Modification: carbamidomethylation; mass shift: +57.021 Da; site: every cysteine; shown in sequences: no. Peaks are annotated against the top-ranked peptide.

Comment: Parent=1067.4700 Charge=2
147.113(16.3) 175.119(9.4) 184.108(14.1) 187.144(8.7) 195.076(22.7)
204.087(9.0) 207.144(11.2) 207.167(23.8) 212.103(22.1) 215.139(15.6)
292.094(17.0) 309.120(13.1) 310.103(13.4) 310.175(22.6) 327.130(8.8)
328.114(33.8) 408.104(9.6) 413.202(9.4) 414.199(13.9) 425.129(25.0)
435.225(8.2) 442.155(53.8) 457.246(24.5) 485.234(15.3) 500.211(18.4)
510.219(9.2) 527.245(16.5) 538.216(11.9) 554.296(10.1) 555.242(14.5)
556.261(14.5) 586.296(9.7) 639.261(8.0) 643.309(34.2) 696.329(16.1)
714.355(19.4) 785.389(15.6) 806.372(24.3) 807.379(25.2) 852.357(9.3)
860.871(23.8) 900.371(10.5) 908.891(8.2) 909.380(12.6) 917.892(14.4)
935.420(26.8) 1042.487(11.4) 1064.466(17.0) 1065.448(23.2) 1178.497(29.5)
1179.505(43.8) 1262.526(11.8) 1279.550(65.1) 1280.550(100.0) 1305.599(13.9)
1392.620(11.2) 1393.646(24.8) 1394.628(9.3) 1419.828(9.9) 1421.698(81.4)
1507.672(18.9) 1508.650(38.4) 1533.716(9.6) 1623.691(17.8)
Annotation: y10 13C = 1280.550 | y10 = 1279.550 | internal NPDD = 442.155 | y5 = 643.309 | internal PDD = 328.114 | y9 = 1178.497 | y7 = 935.420 | y6 13C = 807.379 | y3 = 457.246 | y6 = 806.372 | y2 = 310.175 | y12 = 1507.672 | y8 = 1064.466 | y1 = 147.113 | y10-NH3 = 1262.526 | y11 = 1392.620 | y4 = 586.296 | internal NPD = 327.130 | y15-NH3 2+ = 908.891
Match: (carb)-TRNPDDITNEEYGEFYK
ID confidence: 99%
Modified residues: carbamylation on the N-terminus; Error: -1.5 ppm; Share of listed intensity explained: 41%; Bonds covered: 12 of 16; Species: Homo sapiens; Neutral mass: 2132.925 Da; Residues whose order the peaks leave open: T1-D5

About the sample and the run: The sample was obtained from Homo sapiens. Experimental condition: strain: OVISE; material: cultured cells; genotype: ARID1A mutant with tet-inducible wild-type ARID1A; treatment: vehicle (DMSO); time: 96 h; medium: RPMI 1640 with 10% fetal calf serum. The technique used to fragment the peptides was HCD.